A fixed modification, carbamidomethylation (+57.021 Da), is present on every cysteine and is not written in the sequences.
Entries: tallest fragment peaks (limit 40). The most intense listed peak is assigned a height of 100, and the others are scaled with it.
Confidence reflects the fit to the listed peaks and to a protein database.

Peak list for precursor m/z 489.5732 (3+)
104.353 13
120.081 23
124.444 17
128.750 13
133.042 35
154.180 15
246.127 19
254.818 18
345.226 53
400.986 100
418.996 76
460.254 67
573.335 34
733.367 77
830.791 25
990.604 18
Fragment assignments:
733.367  y6
460.254  y4
345.226  y3
133.042  C(cam) immonium
573.335  y5
120.081  F immonium
Best match: TNTNFGVCLDLGR [90%]
PTMs: only the fixed ones
Elemental formula: C61H99N19O21S
Monoisotopic mass: 1465.6984 Da
Explained intensity: 48%
Species: Bos taurus
Observed mass: 1465.698 Da
Order not fixed by the main ion series: T1-V7, L11-R13

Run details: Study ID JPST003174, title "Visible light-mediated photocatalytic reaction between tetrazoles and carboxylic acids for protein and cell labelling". The study develops a visible light-driven photocatalytic conversion of tetrazoles into nitrile imines that react with carboxylic acids in water, used to label carboxylic acid residues in proteins. Purified model proteins (bovine serum albumin, aldolase, chymotrypsinogen, glutathione S-transferase) and a control versus probe-treated sample were analysed by mass spectrometry to identify labelled sites. Peptides were generated by digestion with trypsin. Fragmentation was carried out by HCD.